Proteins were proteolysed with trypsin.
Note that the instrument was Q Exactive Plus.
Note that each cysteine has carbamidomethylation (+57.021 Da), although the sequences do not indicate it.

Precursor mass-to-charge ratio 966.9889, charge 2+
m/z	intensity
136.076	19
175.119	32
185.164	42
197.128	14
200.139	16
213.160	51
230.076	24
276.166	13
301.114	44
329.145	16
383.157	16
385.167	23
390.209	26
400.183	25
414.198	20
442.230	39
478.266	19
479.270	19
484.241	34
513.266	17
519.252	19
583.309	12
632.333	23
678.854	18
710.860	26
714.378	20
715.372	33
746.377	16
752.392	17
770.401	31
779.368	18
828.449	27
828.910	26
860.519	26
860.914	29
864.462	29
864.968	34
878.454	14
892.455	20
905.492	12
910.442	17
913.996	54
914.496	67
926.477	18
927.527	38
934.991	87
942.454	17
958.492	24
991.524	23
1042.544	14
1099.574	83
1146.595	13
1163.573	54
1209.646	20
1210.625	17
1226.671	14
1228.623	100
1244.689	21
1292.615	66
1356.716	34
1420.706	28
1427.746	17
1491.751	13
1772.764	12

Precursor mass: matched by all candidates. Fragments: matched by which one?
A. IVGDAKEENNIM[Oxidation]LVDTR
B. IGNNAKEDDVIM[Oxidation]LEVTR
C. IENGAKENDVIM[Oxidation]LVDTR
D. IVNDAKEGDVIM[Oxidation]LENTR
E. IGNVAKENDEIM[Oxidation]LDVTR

D (IVNDAKEGDVIM[Oxidation]LENTR). For the b and y ions, the match counts are 5 for A, 3 for B, 4 for C, 21 for D and 3 for E.

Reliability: secure, 99%
Assignments: 175.119 (y1), 185.164 (a2), 213.160 (b2), 276.166 (y2), 301.114 (internal NDA), 329.145 (internal VND), 390.209 (y3), 400.183 (internal VNDA), 442.230 (b4), 513.266 (b5), 519.252 (y4), 632.333 (y5), 678.854 (y12-CH4SO^2), 710.860 (y12^2), 714.378 (y13-CH4SO^2), 715.372 (y6-CH4SO), 746.377 (y13^2), 752.392 (b7-H2O), 770.401 (b7), 779.368 (y6), 828.910 (y15-CH4SO^2), 860.914 (y15^2), 892.455 (y7), 910.442 (y16^2), 927.527 (y8-CH4SO), 934.991 (precursor-CH4SO^2), 942.454 (b9), 991.524 (y8), 1099.574 (y10-CH4SO), 1163.573 (y10), 1228.623 (y11-CH4SO), 1292.615 (y11), 1356.716 (y12-CH4SO), 1420.706 (y12), 1427.746 (y13-CH4SO), 1491.751 (y13)